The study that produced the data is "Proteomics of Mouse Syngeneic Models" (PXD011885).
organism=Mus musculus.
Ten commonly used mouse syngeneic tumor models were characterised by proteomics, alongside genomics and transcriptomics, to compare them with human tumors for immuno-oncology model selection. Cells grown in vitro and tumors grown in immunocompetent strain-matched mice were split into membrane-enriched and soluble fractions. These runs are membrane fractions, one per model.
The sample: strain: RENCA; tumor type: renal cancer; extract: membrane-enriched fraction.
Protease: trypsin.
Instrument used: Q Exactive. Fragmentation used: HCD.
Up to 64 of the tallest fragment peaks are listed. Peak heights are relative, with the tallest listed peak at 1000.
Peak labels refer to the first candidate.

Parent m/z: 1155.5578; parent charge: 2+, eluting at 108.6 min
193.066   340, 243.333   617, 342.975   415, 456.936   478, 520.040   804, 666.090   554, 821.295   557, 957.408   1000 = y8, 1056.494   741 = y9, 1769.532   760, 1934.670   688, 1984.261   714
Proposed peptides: {"SLFWENNHLLVMSYGENTR": 0.60}